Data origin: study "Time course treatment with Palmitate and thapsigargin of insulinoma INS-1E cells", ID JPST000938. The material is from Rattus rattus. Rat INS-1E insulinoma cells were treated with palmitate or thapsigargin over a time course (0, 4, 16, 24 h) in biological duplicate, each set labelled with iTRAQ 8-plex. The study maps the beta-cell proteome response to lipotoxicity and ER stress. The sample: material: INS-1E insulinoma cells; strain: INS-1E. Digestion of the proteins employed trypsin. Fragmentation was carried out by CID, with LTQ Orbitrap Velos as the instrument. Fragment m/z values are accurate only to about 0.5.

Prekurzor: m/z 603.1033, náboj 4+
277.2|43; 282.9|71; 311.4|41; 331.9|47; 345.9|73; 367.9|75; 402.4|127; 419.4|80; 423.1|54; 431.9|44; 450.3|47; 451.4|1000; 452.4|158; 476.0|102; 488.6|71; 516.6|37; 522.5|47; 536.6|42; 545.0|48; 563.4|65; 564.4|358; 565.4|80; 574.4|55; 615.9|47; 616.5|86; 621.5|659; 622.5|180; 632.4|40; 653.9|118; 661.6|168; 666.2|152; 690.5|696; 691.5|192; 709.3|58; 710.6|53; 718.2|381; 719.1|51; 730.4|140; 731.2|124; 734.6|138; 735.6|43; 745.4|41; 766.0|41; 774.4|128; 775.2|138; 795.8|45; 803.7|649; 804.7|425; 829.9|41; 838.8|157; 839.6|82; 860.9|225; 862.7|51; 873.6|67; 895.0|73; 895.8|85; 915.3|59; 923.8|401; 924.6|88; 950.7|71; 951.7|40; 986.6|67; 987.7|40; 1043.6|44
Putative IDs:
- (itraq8)-NN(deam)GVLFENQLLQIGLK(itraq8) (very likely, 85%)
- (itraq8)-N(deam)NGVLFENQLLQIGLK(itraq8) (long shot, 10%)
The site of the modification is ambiguous.
Modified residues: an iTRAQ 8-plex tag on the N-terminus, deamidation on N2 and an iTRAQ 8-plex tag on K16
Chemical formula: C95[13C]14H181N27[15N]2O31
Error: -2.0 ppm
Cleavages seen: 12 of 15
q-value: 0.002
Measured neutral mass: 2408.384 Da
Peak annotations, assuming the first:
451.4 y1
564.4 y2
621.5 y3
734.6 y4
367.9 y4²⁺
862.7 y5
431.9 y5²⁺
545.0 y7²⁺
666.2 y9²⁺
730.4 y10²⁺
860.9 y12²⁺
419.4 b1
690.5 b4
402.4 b5²⁺
950.7 b6
476.0 b6²⁺
661.6 b9²⁺
718.2 b10²⁺
774.4 b11²⁺
838.8 b12²⁺
923.8 b14²⁺
574.4 b3-NH3
563.4 a3
452.4 y1 M+1
565.4 y2 M+1
622.5 y3 M+1
691.5 b4 M+1
735.6 y4 M+1
951.7 b6 M+1